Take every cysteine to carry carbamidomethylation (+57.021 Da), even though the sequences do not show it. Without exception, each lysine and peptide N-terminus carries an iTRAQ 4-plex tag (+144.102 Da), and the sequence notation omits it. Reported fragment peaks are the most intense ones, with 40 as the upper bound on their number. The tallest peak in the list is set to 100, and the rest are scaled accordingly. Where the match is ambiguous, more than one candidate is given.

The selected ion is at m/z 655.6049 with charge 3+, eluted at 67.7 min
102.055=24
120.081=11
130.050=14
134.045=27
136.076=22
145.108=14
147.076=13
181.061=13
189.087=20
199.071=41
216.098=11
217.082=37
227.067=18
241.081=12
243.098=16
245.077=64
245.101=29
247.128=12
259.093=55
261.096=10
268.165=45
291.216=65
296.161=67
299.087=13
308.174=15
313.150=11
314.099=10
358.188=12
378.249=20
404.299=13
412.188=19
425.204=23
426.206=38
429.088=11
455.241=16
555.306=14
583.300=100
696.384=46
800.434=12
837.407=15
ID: YFQISQDEDESESED, probability 0.90
PTMs: only the fixed ones; Bond coverage: 5 of 14; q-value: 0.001; Protein's organism: Homo sapiens
Fragment matches:
| m/z | ion |
|---|---|
| 134.045 | y1 |
| 308.174 | b1 |
| 455.241 | b2 |
| 583.300 | b3 |
| 696.384 | b4 |
| 245.077 | y2-H2O |
| 555.306 | a3 |
| 102.055 | Imm-E |
| 120.081 | Imm-F |
| 136.076 | Imm-Y |
| 145.108 | cleaved tag |

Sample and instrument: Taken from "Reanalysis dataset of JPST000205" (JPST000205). Taxonomy: Homo sapiens. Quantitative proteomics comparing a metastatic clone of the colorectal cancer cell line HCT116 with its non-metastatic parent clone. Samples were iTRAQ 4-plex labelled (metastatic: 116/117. Recorded for this sample: strain: HCT116; material: cells; health: colorectal cancer; itraq mix: metastatic clone (116, 117) vs non-metastatic parent clone (114, 115). The protein sample was treated with trypsin for digestion. Analysis was carried out on LTQ Orbitrap Velos.